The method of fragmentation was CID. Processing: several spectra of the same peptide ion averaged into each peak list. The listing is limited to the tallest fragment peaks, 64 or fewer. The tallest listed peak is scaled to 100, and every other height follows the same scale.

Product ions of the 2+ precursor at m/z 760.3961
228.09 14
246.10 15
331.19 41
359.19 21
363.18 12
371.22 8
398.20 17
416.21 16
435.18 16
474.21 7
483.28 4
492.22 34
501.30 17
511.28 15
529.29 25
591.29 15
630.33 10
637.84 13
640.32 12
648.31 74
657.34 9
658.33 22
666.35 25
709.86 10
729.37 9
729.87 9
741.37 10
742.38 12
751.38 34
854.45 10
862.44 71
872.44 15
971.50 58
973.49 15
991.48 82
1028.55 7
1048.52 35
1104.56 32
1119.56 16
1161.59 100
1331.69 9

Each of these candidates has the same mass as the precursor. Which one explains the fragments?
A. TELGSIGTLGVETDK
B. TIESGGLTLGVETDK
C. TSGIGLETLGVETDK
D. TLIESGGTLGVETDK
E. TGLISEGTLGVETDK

Option C, TSGIGLETLGVETDK.

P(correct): 0.99
Labelled peaks:
y3 +TDK	363.18
y4 +E	492.22
y5 +V	591.29
y6 +G	648.31
y8 +TL	862.44
y9 +E	991.48
y10 +L	1104.56
y11 +G	1161.59
y12++ +I	637.84
y13 +G	1331.69
y13++	666.35
y14++ +S	709.86
b3 +TSG	246.10
b4 +I	359.19
b5 +G	416.21
b6 +L	529.29
b7 +E	658.33
b11	1028.55
y4-H2O	474.21
y13-H2O++	657.34
b3-H2O	228.09
b5-H2O	398.20
b6-H2O	511.28
b7-H2O	640.32
b8-H2O	741.37
b9-H2O	854.45
a4	331.19
a6	501.30
a7	630.33
p-H2O++	751.38
int. TLGV	371.22